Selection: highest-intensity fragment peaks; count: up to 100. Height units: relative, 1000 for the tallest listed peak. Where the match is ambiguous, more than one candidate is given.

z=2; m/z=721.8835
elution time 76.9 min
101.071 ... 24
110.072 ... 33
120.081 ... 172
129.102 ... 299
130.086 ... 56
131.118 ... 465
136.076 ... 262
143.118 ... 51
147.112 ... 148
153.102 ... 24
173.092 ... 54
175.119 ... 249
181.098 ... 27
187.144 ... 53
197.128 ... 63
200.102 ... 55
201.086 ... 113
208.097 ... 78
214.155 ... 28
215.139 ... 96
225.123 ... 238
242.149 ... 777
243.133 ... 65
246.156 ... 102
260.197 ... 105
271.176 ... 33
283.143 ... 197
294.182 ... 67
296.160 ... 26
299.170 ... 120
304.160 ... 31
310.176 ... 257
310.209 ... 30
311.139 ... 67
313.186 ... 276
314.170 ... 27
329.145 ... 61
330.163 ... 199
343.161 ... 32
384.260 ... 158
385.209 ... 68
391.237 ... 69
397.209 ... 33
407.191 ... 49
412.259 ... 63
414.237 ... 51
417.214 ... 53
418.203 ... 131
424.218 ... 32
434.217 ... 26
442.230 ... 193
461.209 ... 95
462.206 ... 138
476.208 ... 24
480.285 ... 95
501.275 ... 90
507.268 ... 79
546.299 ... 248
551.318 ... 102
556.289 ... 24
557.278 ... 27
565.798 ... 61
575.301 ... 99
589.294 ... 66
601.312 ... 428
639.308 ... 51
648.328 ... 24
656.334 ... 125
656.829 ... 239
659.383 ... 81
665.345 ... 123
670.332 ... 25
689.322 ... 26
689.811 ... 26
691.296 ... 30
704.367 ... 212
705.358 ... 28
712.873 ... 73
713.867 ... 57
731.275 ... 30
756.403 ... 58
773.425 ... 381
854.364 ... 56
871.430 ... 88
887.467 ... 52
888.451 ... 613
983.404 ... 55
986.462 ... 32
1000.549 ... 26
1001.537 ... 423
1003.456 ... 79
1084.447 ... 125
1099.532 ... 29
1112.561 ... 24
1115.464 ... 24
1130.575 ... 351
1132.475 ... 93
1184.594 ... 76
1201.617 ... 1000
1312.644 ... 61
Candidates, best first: {"LQAEIDNIKNQ(deam)R": "firm, 98%"}
Chemical formula: C60H103N19O22 | Precursor mass error: -0.0 ppm | Intensity explained: 58% | Measured neutral mass: 1441.752 Da | Order not fixed by the main ion series: none
Annotation: 175.119: y1 | 304.160: y2 | 418.203: y3 | 546.299: y4 | 659.383: y5 | 773.425: y6 | 888.451: y7 | 1001.537: y8 | 501.275: y8^2+ | 1130.575: y9 | 565.798: y9^2+ | 1201.617: y10 | 601.312: y10^2+ | 665.345: y11^2+ | 242.149: b2 | 313.186: b3 | 442.230: b4 | 756.403: y6-17 | 871.430: y7-17 | 1112.561: y9-18 | 557.278: y9-17^2+ | 1184.594: y10-17 | 1312.644: y11-17 | 656.334: y11-18^2+ | 656.829: y11-17^2+ | 225.123: b2-17 | 296.160: b3-17 | 424.218: b4-18 | 214.155: a2 | 414.237: a4 | 712.873: prec-18^2+ | 173.092: internal AE-28 | 200.102: internal QA | 201.086: internal AE | 215.139: internal EI-28 | 243.133: internal EI | 314.170: internal AEI | 329.145: internal QAE | 343.161: internal IDN | 101.071: imm. Q

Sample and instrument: Source species: Homo sapiens. The sample: material: cell line; strain: OVCA433. For digestion, trypsin was used. The fragments were produced by HCD.